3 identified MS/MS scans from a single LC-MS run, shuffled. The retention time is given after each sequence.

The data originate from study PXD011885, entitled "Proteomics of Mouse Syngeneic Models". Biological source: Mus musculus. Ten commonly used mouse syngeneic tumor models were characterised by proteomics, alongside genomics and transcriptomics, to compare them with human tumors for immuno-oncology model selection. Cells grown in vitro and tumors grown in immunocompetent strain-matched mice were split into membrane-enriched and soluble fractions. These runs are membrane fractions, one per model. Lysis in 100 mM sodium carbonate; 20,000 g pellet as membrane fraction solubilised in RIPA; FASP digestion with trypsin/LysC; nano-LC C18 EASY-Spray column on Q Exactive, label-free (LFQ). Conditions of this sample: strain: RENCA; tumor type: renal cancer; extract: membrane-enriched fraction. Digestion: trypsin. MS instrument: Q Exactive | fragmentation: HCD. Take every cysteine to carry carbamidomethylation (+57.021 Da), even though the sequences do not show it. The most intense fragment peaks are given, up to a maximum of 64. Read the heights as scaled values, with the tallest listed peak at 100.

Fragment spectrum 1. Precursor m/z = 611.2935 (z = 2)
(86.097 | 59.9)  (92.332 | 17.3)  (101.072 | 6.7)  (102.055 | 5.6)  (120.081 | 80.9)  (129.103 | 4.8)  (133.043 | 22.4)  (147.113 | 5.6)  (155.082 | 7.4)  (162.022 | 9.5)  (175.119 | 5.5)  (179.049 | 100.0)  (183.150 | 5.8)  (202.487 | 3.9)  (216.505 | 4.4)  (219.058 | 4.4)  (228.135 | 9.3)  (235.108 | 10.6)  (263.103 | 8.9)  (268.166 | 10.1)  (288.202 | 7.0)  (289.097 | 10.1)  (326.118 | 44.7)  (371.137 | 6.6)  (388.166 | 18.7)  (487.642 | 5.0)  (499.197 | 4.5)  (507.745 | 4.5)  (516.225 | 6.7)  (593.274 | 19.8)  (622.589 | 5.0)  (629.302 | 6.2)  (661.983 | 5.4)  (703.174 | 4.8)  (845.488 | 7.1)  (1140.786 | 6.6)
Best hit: QVCQLPGLFC
Est. probability: 99%
Fragment ions:
86.097: immonium L/I
101.072: a(1)
120.081: immonium F
133.043: immonium C(cam)
155.082: int PG
179.049: y(1)
228.135: b(2)
268.166: int LPG
289.097: int CQ
326.118: y(2)
371.137: b(3)-NH3
388.166: b(3)
499.197: b(4)-NH3
516.225: b(4)
593.274: y(5)
tR = 107.8 min

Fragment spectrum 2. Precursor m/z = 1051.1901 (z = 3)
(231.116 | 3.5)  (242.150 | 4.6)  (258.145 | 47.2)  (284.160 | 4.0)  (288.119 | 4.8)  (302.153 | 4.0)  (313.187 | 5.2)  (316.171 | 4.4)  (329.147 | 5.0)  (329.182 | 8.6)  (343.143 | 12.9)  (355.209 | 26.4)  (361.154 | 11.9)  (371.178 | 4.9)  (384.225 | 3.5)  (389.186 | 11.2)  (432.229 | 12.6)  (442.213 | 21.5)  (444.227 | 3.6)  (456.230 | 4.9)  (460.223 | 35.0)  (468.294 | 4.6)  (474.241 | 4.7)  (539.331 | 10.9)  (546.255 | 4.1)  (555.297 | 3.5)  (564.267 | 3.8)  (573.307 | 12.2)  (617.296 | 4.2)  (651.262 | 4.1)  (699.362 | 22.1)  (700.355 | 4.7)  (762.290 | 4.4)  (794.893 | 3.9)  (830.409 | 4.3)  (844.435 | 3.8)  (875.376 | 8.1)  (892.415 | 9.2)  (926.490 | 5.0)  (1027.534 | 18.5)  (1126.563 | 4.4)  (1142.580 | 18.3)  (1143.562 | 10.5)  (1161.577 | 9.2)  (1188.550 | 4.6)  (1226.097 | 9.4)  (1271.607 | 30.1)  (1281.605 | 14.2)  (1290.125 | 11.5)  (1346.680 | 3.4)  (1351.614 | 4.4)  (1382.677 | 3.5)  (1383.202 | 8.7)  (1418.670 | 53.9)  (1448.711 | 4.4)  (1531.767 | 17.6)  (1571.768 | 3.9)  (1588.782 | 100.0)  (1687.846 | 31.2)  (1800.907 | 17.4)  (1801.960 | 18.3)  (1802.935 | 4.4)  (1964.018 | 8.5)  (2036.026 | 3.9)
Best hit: SAVMALQEASEAYLVGLFEDTNLCAIHAK
Est. probability: 99%
Fragment ions:
231.116: int VM
242.150: int LQ
258.145: b(3)
288.119: int EAS
302.153: int AVM
313.187: int ALQ
316.171: int MAL
329.147: int QEA
329.182: int TNL
355.209: y(3)
371.178: b(4)-H2O
389.186: b(4)
432.229: a(5)
442.213: b(5)-H2O
444.227: int MALQ
460.223: b(5)
468.294: y(4)
539.331: y(5)
555.297: b(6)-H2O
573.307: b(6)
699.362: y(6)
794.893: y(14)++
830.409: b(8)
844.435: y(15)++
926.490: y(8)
1027.534: y(9)
1161.577: y(21)++
1188.550: b(12)
1226.097: y(22)++
1271.607: y(11)
1281.605: y(23)-NH3++
1290.125: y(23)++
1346.680: y(24)++
1351.614: b(13)
1418.670: y(12)
1531.767: y(13)
1571.768: y(14)-NH3
1588.782: y(14)
1687.846: y(15)
tR = 151.0 min

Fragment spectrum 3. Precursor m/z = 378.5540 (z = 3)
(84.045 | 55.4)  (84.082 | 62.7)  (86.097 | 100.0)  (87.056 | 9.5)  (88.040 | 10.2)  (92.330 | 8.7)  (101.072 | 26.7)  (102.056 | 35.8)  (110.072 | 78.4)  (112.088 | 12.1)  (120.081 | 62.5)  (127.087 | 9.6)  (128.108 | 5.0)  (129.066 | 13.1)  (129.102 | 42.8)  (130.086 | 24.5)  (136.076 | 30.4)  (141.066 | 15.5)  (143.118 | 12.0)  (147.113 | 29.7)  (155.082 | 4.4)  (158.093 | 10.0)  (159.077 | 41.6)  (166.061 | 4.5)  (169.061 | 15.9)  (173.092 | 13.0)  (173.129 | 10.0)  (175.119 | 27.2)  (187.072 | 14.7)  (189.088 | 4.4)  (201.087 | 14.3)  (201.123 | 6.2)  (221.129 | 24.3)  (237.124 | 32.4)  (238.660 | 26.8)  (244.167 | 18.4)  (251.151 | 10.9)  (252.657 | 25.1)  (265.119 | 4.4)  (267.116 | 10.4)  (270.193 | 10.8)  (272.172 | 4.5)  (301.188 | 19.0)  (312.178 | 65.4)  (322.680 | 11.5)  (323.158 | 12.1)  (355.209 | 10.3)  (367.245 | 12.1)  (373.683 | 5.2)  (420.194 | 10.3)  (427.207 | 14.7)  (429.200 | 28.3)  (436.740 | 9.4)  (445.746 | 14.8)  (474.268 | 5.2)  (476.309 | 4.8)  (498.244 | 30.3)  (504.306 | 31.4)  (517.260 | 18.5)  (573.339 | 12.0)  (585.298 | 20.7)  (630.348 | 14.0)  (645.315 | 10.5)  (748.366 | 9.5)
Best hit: RIPHLSEGPK
Est. probability: 99%
Fragment ions:
84.045: immonium E-H2O
84.082: immonium K-NH3
86.097: immonium L/I
102.056: immonium E
110.072: immonium H
112.088: immonium R-NH3
127.087: b(2)-NH3++
129.102: y(1)-H2O
130.086: y(1)-NH3
147.113: y(1)
175.119: b(3)-H2O++
244.167: y(2)
252.657: b(4)++
270.193: b(2)
301.188: y(3)
367.245: b(3)
436.740: b(8)-H2O++
445.746: b(8)++
476.309: a(4)
504.306: b(4)
517.260: y(5)
630.348: y(6)
tR = 35.5 min